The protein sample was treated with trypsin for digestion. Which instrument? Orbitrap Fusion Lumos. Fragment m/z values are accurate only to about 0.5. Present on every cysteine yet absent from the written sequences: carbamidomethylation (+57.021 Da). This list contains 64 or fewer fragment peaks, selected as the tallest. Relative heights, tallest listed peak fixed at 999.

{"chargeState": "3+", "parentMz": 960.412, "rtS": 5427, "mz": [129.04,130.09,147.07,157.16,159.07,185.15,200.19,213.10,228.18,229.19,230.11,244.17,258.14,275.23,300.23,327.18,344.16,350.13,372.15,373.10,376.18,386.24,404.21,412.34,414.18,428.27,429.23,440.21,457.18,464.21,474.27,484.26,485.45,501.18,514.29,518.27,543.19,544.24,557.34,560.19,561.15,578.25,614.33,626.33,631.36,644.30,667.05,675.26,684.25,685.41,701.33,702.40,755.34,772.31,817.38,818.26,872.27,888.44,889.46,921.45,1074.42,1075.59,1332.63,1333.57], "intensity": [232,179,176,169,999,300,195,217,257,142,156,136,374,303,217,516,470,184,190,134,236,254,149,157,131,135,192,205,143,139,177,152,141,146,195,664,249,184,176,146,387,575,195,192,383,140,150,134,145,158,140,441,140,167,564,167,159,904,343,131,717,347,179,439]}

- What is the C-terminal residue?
  K, that is, lysine.

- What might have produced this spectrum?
  SDM(ox)NNPSDENTGALDDLWADALNEQK
ID confidence: 0.99
Other candidates: none

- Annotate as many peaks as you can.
  y1: 147.07
W immonium: 159.07
b2-H2O: 185.15
y2-NH3: 258.14
y2: 275.23
b3: 350.13
y3-H2O: 386.24
y3: 404.21
b4: 464.21
y4: 518.27
b5-H2O: 560.19
b5-NH3: 561.15
b5: 578.25
y5-NH3: 614.33
y5: 631.36
b6: 675.26
y6-NH3: 685.41
y6: 702.40
y7: 817.38
y7 M+1: 818.26
y8: 888.44
y8 M+1: 889.46
y9: 1074.42
y9 M+1: 1075.59

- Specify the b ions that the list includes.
  b3, b4, b5 and b6.

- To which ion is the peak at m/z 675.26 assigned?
  You are looking at b6 at m/z 675.26, which corresponds to the first 6 residues (SDMNNP), charge 1+.

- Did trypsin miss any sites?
  No, none.

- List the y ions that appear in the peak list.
  y1, y2, y3, y4, y5, y6, y7, y8 and y9.